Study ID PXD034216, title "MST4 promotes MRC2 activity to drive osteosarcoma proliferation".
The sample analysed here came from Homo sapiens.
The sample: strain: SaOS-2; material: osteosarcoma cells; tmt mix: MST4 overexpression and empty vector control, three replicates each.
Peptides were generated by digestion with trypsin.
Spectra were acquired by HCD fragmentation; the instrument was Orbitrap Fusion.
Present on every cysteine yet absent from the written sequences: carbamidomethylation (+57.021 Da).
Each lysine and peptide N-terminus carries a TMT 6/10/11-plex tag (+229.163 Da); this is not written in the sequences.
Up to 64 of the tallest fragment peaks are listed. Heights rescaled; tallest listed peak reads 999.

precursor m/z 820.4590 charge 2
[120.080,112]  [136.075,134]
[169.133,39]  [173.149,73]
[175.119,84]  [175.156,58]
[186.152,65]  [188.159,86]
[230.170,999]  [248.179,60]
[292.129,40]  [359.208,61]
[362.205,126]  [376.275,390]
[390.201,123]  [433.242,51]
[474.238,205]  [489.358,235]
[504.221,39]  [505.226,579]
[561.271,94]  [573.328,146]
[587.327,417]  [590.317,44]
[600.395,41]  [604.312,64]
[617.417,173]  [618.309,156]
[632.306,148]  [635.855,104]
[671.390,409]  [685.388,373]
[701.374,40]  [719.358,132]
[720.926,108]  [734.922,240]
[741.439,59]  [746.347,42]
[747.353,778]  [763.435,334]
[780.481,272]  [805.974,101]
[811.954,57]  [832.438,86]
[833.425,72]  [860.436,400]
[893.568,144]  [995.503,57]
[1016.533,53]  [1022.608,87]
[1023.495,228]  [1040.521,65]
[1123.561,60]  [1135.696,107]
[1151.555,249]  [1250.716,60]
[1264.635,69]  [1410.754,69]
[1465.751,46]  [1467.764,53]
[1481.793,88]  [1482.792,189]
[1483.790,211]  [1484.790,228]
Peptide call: CDLEIYQLK
Posterior probability: 0.99
Chemical formula: C68[13C]8H124N14[15N]2O21S
Error: -1.4 ppm
Source protein: Periplakin (PPL, O60437)
Position in protein: 1265-1273
Observed mass: 1638.903 Da
Residues the ladder does not order: none
Peak labels: 136.075 -> immonium Y, 230.170 -> intact tag, 292.129 -> int YQ, 362.205 -> a1, 376.275 -> y1, 390.201 -> b1, 489.358 -> y2, 505.226 -> b2, 590.317 -> a3, 600.395 -> y3-NH3, 617.417 -> y3, 618.309 -> b3, 719.358 -> a4, 747.353 -> b4, 780.481 -> y4, 832.438 -> a5, 860.436 -> b5, 893.568 -> y5, 995.503 -> a6, 1022.608 -> y6, 1023.495 -> b6, 1123.561 -> a7, 1135.696 -> y7, 1151.555 -> b7, 1250.716 -> y8, 1264.635 -> b8